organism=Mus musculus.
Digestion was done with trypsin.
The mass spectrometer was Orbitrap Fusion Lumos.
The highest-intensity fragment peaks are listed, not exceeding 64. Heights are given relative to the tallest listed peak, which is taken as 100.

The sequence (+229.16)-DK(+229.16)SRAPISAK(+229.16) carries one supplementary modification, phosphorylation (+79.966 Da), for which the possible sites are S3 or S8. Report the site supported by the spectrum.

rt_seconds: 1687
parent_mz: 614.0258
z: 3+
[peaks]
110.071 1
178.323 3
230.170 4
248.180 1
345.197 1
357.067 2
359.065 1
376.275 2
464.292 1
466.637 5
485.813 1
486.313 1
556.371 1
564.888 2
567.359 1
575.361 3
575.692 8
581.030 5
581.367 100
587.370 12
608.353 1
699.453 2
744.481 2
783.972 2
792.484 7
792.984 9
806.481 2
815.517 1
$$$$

A fit to y7^2+ at 486.313, y5 at 744.481 and y6 at 815.517 is obtained with S3 and not with S8. S3 bears the modification, and the peptide is (+229.16)-DK(+229.16)S(+79.97)RAPISAK(+229.16).

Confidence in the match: 99%
Interpreted peaks:
376.275  y1
744.481  y5
815.517  y6
486.313  y7^2+
345.197  b1
699.453  y9-98^2+
464.292  b4-98^2+
581.367  prec-98^3+
608.353  prec-17^3+
230.170  cleaved tag